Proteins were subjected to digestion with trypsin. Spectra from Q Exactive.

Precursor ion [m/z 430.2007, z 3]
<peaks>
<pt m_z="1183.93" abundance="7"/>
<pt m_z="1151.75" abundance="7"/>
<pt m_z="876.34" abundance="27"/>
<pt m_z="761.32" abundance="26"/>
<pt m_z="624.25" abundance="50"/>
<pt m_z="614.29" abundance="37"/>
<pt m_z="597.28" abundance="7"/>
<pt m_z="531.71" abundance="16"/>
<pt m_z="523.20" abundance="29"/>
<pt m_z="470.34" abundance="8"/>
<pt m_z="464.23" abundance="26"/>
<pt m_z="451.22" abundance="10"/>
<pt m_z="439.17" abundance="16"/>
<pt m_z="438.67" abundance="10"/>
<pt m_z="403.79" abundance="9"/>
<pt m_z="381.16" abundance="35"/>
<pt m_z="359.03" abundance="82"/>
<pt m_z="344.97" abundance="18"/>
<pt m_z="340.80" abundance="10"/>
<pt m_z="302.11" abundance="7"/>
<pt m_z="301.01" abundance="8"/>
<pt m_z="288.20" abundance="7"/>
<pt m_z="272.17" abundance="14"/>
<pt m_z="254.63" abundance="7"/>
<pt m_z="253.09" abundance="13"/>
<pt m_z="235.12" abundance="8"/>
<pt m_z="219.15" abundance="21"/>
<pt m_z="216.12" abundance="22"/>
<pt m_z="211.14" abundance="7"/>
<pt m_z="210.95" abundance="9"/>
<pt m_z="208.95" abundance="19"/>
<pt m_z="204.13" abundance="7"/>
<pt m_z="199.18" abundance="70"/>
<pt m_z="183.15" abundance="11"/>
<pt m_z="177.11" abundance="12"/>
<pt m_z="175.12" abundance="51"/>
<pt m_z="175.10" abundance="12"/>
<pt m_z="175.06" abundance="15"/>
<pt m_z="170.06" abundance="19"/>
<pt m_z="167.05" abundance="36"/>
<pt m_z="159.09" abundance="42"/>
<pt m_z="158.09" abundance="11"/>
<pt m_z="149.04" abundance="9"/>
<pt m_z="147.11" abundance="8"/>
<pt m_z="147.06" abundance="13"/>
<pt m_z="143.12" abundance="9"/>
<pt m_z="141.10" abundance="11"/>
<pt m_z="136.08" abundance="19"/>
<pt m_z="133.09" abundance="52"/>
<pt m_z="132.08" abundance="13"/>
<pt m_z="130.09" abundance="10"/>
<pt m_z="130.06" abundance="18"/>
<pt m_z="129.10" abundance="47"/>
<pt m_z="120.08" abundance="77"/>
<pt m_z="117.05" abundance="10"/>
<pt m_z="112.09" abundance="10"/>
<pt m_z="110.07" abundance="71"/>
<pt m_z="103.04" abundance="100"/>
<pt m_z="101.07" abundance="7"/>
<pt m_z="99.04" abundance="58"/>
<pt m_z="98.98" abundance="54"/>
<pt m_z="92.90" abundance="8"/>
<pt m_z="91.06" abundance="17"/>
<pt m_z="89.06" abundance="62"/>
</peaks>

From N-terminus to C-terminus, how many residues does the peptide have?
The peptide has 10 residues.

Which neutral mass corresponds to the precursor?
Evaluating 3 × (m/z − 1.00728) gives 1287.580 Da.

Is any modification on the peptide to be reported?
Yes, this peptide carries carbamidomethylation on C6.

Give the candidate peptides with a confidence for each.
1) LLWDHC[Carbamidomethyl]GMTR (99%)

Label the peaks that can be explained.
110.07 -> imm(H), 112.09 -> imm(R-NH3), 158.09 -> y1-NH3, 159.09 -> imm(W), 175.12 -> y1, 199.18 -> a2, 381.16 -> y6++, 438.67 -> y7++, 439.17 -> internal-WDH, 464.23 -> y4, 523.20 -> y8-NH3++, 531.71 -> y8++, 624.25 -> y5, 761.32 -> y6, 876.34 -> y7

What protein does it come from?
succinate dehydrogenase (sdhA, A0A0K2GJI6), residues 508 to 517.

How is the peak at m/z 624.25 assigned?
The peak at m/z 624.25 belongs to y5, i.e. the last 5 residues (CGMTR), charge 1+.

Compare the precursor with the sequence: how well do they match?
Error -3.9 ppm vs. calculated m/z 430.2024.